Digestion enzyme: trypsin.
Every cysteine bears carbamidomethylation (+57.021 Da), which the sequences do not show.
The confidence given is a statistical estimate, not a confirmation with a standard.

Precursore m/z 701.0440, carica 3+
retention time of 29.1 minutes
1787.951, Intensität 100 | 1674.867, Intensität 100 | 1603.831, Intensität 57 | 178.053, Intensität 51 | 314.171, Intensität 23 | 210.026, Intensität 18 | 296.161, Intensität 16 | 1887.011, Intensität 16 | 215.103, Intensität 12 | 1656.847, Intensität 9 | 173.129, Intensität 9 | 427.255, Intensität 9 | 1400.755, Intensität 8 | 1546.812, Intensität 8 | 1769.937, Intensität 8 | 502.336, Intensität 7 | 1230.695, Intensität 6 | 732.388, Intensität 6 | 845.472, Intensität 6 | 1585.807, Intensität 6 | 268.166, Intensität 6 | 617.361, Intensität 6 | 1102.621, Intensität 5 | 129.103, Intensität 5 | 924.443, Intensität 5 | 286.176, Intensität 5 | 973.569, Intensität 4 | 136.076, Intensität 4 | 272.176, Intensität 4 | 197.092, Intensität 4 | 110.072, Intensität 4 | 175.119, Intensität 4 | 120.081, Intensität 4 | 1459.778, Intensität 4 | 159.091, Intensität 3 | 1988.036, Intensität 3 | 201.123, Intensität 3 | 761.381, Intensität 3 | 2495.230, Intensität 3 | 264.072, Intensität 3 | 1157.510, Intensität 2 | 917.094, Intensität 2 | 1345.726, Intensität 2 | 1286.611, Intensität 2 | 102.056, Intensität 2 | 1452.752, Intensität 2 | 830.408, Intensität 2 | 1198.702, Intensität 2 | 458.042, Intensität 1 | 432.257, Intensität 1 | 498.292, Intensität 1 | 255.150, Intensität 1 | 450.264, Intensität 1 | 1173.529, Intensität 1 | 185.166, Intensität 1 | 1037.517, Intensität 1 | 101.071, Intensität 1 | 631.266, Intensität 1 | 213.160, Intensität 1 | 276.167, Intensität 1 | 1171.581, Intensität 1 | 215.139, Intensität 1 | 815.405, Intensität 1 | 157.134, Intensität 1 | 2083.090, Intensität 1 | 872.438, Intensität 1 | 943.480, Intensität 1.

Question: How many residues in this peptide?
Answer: The peptide is 19 residues long.

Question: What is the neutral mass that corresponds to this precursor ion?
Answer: 2100.110 Da, which is the difference m/z − 1.00728 multiplied by 3.

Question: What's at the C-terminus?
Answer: The residue is arginine (R).

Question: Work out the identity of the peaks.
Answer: 175.119: y1 +R, 276.167: y2 +T, 502.336: y4 +LI, 617.361: y5 +D, 732.388: y6 +D, 845.472: y7 +L, 973.569: y8 +K, 1102.621: y9 +E, 1230.695: y10 +K, 1345.726: y11 +D, 1459.778: y12 +N, 1546.812: y13 +S, 1603.831: y14 +G, 1674.867: y15 +A, 1787.951: y16 +L, 1887.011: y17 +V, 215.103: b2 +(+42.01)-AT, 314.171: b3 +V, 427.255: b4 +L, 498.292: b5 +A, 1585.807: y14-H2O, 1656.847: y15-H2O, 1769.937: y16-H2O, 197.092: b2-H2O, 296.161: b3-H2O, 286.176: a3, 173.129: internal TV-CO, 185.166: internal VL-CO, 201.123: internal TV, 213.160: internal VL, 215.139: internal IT, 102.056: immonium E

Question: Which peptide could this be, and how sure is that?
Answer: (+42.01)-ATVLAGSNDKEKLDDLITR - 99%

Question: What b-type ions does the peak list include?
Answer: b2, b3, b4 and b5.

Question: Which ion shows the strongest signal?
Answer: The peak at m/z 1787.951 belongs to y16, i.e. the last 16 residues (LAGSNDKEKLDDLITR), charge 1+.

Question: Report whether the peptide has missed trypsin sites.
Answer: Missed after K10 and K12; count 2.

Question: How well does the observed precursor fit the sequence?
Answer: We calculate m/z 701.0427, so the error is +1.9 ppm.